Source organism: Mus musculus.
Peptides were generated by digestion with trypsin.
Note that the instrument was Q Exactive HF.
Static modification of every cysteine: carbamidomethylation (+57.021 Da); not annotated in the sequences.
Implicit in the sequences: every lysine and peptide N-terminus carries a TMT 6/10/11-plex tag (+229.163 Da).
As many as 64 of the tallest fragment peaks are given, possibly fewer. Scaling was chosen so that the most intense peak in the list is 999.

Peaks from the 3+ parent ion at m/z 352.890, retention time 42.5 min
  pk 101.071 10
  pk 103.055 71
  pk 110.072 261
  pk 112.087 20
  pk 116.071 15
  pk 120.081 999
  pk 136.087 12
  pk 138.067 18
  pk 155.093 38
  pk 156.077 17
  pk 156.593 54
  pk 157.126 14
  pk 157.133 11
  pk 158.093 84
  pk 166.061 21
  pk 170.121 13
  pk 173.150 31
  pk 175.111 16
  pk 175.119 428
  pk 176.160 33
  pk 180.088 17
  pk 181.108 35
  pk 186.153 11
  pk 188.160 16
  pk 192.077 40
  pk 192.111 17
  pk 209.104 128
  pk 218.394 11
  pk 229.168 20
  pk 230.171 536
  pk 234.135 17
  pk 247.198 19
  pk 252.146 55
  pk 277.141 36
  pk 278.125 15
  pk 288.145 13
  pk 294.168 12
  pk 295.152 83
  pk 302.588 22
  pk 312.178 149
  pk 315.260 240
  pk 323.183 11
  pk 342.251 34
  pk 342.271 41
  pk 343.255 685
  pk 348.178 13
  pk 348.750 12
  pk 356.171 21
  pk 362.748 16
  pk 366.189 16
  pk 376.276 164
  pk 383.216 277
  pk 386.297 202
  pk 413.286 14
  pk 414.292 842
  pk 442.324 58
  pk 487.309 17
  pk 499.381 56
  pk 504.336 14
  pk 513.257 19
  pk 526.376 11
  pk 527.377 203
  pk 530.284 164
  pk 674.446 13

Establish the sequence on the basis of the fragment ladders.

The precursor sits at m/z 352.890 with charge 3+, so the neutral mass is 1055.648 Da.

The y ladder begins at 19.018 (water plus a proton) and is read from the C-terminus:
y1 175.119: +156.101 = R
y2 312.178: +137.059 = H
y3 383.216: +71.038 = A
y4 530.284: +147.068 = F
Step from the last y ion to MH+: 526.37 = a gap of unknown composition

b series from the N-terminal end, starting value H+ (1.007):
b1 343.255: +342.248 = L/I with the terminal +229.16
b2 414.292: +71.037 = A
b3 527.377: +113.085 = L/I
b4 674.446: +147.069 = F
Difference between MH+ less water and the last b ion: 364.20 = a gap of unknown composition

Matched peptide: LALFAHR. Calculated mass: 1055.644 Da. Note that the steps do not separate L from I.

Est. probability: 99%
Fragment ions:
mz,ion
120.081,imm(F)
414.292,b2
343.255,b1
230.171,cleaved tag
175.119,y1
383.216,y3
110.072,imm(H)
315.260,a1
527.377,b3
386.297,a2
530.284,y4
312.178,y2
209.104,int AH
158.093,y1-17
295.152,y2-17
499.381,a3
156.593,y2^2
181.108,int AH-28
356.171,int FAH
112.087,imm(R-17)
513.257,y4-17
192.111,y3^2
366.189,y3-17
674.446,b4
294.168,y2-18